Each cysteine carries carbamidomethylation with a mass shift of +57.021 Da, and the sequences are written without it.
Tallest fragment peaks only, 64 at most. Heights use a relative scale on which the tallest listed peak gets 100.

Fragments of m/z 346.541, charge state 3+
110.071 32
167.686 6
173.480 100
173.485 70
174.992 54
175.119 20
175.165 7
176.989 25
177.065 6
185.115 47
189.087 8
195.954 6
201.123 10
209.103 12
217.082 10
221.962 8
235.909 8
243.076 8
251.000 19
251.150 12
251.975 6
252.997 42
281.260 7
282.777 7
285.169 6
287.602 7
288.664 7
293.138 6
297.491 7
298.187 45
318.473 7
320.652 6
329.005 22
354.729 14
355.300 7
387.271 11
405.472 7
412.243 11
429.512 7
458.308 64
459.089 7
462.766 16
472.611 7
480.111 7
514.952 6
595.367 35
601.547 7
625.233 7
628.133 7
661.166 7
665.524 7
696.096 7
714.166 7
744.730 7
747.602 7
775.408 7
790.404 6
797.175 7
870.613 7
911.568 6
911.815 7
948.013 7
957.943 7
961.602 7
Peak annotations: y(1) 175.119, y(3) 387.271, y(4) 458.308, y(5) 595.367, y(5)^2 298.187, y(6)^2 354.729, y(7)^2 412.243, y(8)^2 462.766, imm. H 110.071
Possible identities:
  ITDLHALVR (high)
Mods: none
Chemical formula: C46H80N14O13
Calculated monoisotopic mass: 1036.6029 Da

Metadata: The sample material stems from Chlamydomonas reinhardtii. Conditions of this sample: material: soluble secretome of mating gametes; extract: SDS-PAGE gel slice, tryptic digest. Enzyme: trypsin. Acquired on Orbitrap Fusion with HCD.